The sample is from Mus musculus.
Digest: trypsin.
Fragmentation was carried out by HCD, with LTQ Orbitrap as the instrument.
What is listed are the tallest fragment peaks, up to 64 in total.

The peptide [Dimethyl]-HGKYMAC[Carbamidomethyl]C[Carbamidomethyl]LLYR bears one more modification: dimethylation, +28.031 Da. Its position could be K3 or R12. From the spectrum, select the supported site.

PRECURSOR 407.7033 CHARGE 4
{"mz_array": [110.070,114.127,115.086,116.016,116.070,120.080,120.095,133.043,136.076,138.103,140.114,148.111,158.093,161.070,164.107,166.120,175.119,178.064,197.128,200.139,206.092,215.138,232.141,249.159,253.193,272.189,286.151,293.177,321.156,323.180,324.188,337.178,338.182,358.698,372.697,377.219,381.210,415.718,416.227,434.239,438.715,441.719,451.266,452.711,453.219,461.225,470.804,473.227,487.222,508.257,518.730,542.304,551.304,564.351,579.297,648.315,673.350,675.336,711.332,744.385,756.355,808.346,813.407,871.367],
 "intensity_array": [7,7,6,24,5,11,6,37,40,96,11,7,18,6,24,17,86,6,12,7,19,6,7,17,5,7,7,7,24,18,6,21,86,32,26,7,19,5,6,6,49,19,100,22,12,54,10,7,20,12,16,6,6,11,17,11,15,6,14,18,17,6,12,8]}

The site of modification is K3; the peptide is [Dimethyl]-HGK[Dimethyl]YMAC[Carbamidomethyl]C[Carbamidomethyl]LLYR. On the basis of y1+ at 175.119, y2+ at 338.182 and y3+ at 451.266, the site that fits is K3, not R12.

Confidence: 0.90
Annotated peaks: 110.070 is Imm-H; 133.043 is Imm-C(cam); 136.076 is Imm-Y; 138.103 is a1+; 158.093 is y1-NH3+; 175.119 is y1+; 321.156 is y2-NH3+; 337.178 is b5++; 338.182 is y2+; 372.697 is b6++; 377.219 is GK[Dimethyl]Y internal; 434.239 is y3-NH3+; 451.266 is y3+; 452.711 is b7++; 508.257 is GK[Dimethyl]YM internal; 542.304 is b4+; 564.351 is y4+; 673.350 is b5+; 744.385 is b6+